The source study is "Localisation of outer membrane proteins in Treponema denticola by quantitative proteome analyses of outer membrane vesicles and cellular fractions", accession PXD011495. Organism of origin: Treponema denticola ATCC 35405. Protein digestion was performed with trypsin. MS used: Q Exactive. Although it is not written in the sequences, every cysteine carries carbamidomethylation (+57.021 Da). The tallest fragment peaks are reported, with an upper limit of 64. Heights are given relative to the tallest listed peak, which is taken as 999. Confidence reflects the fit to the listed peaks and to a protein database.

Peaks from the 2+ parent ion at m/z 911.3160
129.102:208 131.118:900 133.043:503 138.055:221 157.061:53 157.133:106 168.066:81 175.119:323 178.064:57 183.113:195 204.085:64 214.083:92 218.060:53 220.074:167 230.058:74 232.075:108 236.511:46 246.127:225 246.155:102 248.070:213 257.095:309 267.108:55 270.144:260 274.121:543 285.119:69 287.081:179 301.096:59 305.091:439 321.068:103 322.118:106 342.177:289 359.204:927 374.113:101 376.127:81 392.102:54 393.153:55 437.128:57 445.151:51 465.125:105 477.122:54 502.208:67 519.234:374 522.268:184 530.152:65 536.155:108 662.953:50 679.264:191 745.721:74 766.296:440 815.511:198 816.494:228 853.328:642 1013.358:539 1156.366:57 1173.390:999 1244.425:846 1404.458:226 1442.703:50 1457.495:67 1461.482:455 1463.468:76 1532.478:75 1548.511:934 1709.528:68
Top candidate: ICSGCACCSSCCPSR
P(correct): 99%
Also possible: n/a
Mods: only the fixed ones | Elemental formula: C64H108N24O26S6 | Backbone bonds with an ion: 12 of 14 | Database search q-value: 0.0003 | From protein: 4Fe-4S ferredoxin-type domain-containing protein (TDE_1390, Q73MW6) | Neutral mass: 1820.617 Da | Order taken from the database: I1-C2, P13-S14
Ions assigned: 133.043 [imm. C(cam)]; 175.119 [y1]; 218.060 [internal GC]; 220.074 [internal CS-CO]; 230.058 [internal CS-H2O]; 232.075 [internal CA]; 246.127 [a2]; 248.070 [internal CS]; 274.121 [b2]; 287.081 [internal CSG-H2O]; 305.091 [internal CSG]; 321.068 [internal CC]; 342.177 [y3-NH3]; 359.204 [y3]; 376.127 [internal SGCA]; 392.102 [internal CAC]; 465.125 [internal CSGC]; 502.208 [y4-NH3]; 519.234 [y4]; 679.264 [y5]; 766.296 [y6]; 853.328 [y7]; 1013.358 [y8]; 1156.366 [y9-NH3]; 1173.390 [y9]; 1244.425 [y10]; 1404.458 [y11]; 1461.482 [y12]; 1548.511 [y13]